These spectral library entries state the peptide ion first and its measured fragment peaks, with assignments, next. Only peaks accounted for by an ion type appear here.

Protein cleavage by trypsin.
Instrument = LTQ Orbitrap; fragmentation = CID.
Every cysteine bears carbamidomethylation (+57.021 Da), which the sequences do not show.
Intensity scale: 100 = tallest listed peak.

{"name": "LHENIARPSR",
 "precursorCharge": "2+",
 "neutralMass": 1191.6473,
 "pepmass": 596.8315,
 "mass": [223.15,251.15,267.11,299.17,341.19,342.18,359.20,362.18,380.19,398.72,407.24,455.27,462.75,471.76,494.24,498.28,501.26,531.77,540.29,569.31,586.34,587.82,588.31,607.32,678.36,682.40,699.42,796.44,813.47,817.43,834.46,925.48,942.51,1000.53,1018.54],
 "ab": [5,76,5,5,15,6,66,18,39,8,100,5,9,16,13,12,3,18,34,25,13,79,45,12,16,6,4,23,24,4,43,42,15,16,7],
 "ion": ["a2","b2","int HE","int NIA","y3-H2O","y3-NH3","y3","b3-H2O","b3","y7-NH3^2+","y7^2+","int NIAR","y8-H2O^2+","y8^2+","b4","y4-NH3","b9-NH3^2+","y9-NH3^2+","y9^2+","y5-NH3","y5","precursor-H2O^2+","precursor-NH3^2+","b5","b6","y6-NH3","y6","y7-NH3","y7","b7-NH3","b7","y8-NH3","y8","b9-H2O","b9"]}
Reliability: 0.99

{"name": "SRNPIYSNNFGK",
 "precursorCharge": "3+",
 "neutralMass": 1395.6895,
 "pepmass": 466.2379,
 "mass": [284.66,333.66,357.68,358.18,366.19,406.19,409.71,415.19,455.24,568.32,579.29,597.29,666.32,811.37,829.38],
 "ab": [19,6,11,31,17,3,4,62,5,26,4,3,19,11,100],
 "ion": ["b5^2+","y6^2+","b6-NH3^2+","b3","b6^2+","y7-H2O^2+","b7^2+","y7^2+","b4","b5","y5","b10^2+","y6","y7-H2O","y7"]}
Reliability: 0.99